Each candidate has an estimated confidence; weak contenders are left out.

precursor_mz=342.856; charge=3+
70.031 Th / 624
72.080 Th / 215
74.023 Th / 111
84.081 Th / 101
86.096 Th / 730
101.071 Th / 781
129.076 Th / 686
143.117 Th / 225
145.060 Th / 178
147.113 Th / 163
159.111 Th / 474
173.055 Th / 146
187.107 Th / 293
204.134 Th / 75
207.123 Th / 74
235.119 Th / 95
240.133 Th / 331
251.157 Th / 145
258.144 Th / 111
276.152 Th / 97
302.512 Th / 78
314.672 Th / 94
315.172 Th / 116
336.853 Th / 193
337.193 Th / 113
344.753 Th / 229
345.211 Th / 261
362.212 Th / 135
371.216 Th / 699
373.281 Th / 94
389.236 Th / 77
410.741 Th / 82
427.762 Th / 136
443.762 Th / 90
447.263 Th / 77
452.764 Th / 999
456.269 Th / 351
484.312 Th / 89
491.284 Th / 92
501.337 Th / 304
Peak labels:
ion	m/z
Imm-K-NH3	84.081
Imm-L/I	86.096
y1	147.113
y5²⁺	314.672
parent-H2O³⁺	336.853
y6²⁺	371.216
y4	491.284
Best match: ERIHGMRK
Estimated probability: 0.95
Monoisotopic mass: 1025.5553 Da
Intensity explained: 21%
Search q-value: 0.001
Species: Pseudomonas putida
Precursor neutral mass: 1025.546 Da
Order taken from the database: E1-R2, G5-R7

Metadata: Species sampled: Pseudomonas putida KT2440. Proteolytic enzyme: trypsin. The mass spectrometer was 6550 iFunnel Q-TOF LC/MS.